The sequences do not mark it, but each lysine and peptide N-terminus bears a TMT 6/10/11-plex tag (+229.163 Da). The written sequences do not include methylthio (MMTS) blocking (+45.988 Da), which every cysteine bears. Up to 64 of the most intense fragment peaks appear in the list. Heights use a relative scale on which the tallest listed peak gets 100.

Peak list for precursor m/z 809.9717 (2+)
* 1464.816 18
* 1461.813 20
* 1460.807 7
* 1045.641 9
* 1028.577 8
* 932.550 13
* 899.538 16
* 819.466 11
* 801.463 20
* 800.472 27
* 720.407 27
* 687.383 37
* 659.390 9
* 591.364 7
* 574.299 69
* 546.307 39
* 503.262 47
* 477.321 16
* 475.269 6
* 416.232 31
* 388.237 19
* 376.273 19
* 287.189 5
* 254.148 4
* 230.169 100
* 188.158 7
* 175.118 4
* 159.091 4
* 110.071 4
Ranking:
1. GESAILVENTK - 99%
Modified residues: only the fixed ones
Monoisotopic mass: 1617.9343 Da
Mass error: -3.4 ppm
Matched intensity: 89%
From protein: Reticulon-4 (Rtn4, Q9JK11)
Residues: 298-308
Residues the ladder does not order: none
Assigned peaks: 376.27 -> y1, 477.32 -> y2, 591.36 -> y3, 720.41 -> y4, 819.47 -> y5, 932.55 -> y6, 1045.64 -> y7, 287.19 -> b1, 416.23 -> b2, 503.26 -> b3, 574.30 -> b4, 687.38 -> b5, 800.47 -> b6, 899.54 -> b7, 1028.58 -> b8, 388.24 -> a2, 475.27 -> a3, 546.31 -> a4, 659.39 -> a5, 801.46 -> parent-NH3^2+, 230.17 -> tag ion

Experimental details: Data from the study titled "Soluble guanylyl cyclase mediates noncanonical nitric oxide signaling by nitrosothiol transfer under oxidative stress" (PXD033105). The study covers Mus musculus and Rattus norvegicus. Protease: trypsin. The instrument was Q Exactive HF.